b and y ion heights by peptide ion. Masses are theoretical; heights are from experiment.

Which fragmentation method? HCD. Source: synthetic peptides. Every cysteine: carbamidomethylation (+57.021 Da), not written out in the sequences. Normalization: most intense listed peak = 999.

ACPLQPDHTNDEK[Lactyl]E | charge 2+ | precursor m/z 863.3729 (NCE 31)
148.060,124 y1
348.177,652 y2
477.219,59 y3
570.270,10 b5
592.246,6 y4
747.839,311 y12^2
789.846,10 b13^2
807.337,67 y6
944.396,129 y7
1156.475,999 y9
1284.534,32 y10
1494.671,390 y12

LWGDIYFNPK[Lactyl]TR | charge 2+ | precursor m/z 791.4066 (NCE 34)
175.119,903 y1
472.219,523 b4
573.336,151 y4
585.303,256 b5
687.378,182 y5
834.447,371 y6
997.510,505 y7
1110.594,246 y8
1282.643,999 y10

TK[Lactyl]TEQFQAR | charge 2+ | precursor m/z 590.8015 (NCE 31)
175.119,593 y1
246.156,57 y2
302.171,328 b2
374.215,71 y3
403.219,116 b3
521.283,175 y4
532.261,57 b4
540.278,75 y8^2
649.342,193 y5
660.320,9 b5
778.384,239 y6
807.388,20 b6
879.432,999 y7
935.447,14 b7
1079.548,39 y8

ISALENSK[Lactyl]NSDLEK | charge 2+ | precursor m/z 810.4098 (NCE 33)
147.113,285 y1
201.123,312 b2
272.160,670 b3
276.155,153 y2
385.245,69 b4
389.239,189 y3
504.266,133 y4
514.287,59 b5
591.298,252 y5
618.291,55 y10^2
628.330,69 b6
705.341,408 y6
905.457,402 y7
992.490,547 y8
1106.532,999 y9
1116.553,188 b10
1235.575,911 y10
1348.659,306 y11
1419.696,204 y12
1506.728,188 y13

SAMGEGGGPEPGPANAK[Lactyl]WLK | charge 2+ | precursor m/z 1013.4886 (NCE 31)
147.113,240 y1
260.197,182 y2
290.117,47 b3
347.138,36 b4
446.276,222 y3
476.181,91 b5
533.202,27 b6
577.322,25 y10^2
590.224,55 b7
646.392,61 y4
647.245,50 b8
690.370,49 y12^2
718.880,19 y13^2
744.298,24 b9
747.391,60 y14^2
775.902,8 y15^2
790.854,12 b17^2
831.472,117 y6
840.423,66 y16^2
868.934,75 y17^2
873.341,202 b10
883.894,5 b18^2
902.509,11 y7
934.454,122 y18^2
940.436,23 b19^2
970.393,25 b11
999.562,123 y8
1056.584,102 y9
1153.636,999 y10
1282.679,79 y11
1309.548,17 b15
1379.732,232 y12
1436.753,108 y13
1493.775,68 y14
1550.796,107 y15
1580.701,60 b17
1736.860,15 y17
1766.780,17 b18

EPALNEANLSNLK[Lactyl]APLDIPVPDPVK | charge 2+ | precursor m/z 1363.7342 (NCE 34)
147.113,120 y1
227.103,57 b2
298.140,79 b3
343.234,596 y3
411.224,86 b4
458.261,56 y4
525.267,147 b5
555.314,999 y5
654.382,62 y6
725.346,66 b7
751.435,765 y7
839.389,79 b8
864.519,310 y8
952.473,60 b9
979.546,50 y9
1189.683,448 y11
1260.720,249 y12
1460.836,139 y13
1774.995,48 y16

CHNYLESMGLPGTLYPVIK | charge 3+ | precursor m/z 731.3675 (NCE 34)
147.113,296 y1
260.197,224 y2
298.097,245 b2
412.140,131 b3
452.685,62 b7^2
456.318,758 y4
494.297,412 y9^2
575.203,280 b4
619.381,283 y5
688.287,277 b5
730.818,855 b13^2
732.465,154 y6
817.330,300 b6
833.513,153 y7
890.535,310 y8
904.362,251 b7
987.587,999 y9
1035.402,101 b8
1092.424,636 b9
1157.693,72 y11
1205.508,173 b10